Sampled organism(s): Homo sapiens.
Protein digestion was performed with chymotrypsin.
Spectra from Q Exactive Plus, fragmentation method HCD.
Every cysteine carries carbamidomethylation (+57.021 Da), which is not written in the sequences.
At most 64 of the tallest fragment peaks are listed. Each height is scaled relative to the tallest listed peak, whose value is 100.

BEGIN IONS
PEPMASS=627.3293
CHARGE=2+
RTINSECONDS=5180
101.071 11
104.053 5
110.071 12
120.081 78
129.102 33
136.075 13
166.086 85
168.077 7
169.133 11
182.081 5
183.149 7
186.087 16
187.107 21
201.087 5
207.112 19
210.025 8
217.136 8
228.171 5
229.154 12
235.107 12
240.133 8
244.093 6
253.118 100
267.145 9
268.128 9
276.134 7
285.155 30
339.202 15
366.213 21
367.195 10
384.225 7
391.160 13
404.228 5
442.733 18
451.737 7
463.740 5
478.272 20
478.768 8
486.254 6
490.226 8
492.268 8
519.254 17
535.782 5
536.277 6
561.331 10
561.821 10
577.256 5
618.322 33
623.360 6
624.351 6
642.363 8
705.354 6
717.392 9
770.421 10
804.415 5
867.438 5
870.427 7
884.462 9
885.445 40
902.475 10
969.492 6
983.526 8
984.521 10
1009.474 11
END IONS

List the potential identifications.
QGVVKFQDVSF - 99%

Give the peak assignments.
101.071 a1; 120.081 immonium F; 166.086 y1; 168.077 b2-H2O; 186.087 b2; 187.107 internal VS; 228.171 internal VK; 235.107 y2-H2O; 244.093 internal QD; 253.118 y2; 267.145 b3-H2O; 268.128 b3-NH3; 276.134 internal FQ; 285.155 b3; 366.213 b4-H2O; 367.195 b4-NH3; 384.225 b4; 391.160 internal FQD; 404.228 internal KFQ; 442.733 b8-H2O^2+; 451.737 b8^2+; 490.226 internal FQDV; 492.268 b9-H2O^2+; 519.254 internal KFQD; 535.782 b10-H2O^2+; 536.277 b10-NH3^2+; 577.256 y5-H2O; 618.322 p-H2O^2+; 642.363 b6-NH3; 770.421 b7-NH3; 870.427 y7; 884.462 b8-H2O; 885.445 b8-NH3; 902.475 b8; 969.492 y8; 983.526 b9-H2O; 984.521 b9-NH3

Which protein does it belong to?
Antigen peptide transporter 2 (TAP2, Q03519), residues 465 to 475.

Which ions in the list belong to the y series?
y1, y2, y7 and y8.

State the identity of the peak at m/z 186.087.
The peak at m/z 186.087 is the ion b2, which here means the first 2 residues (QG), charge 1+.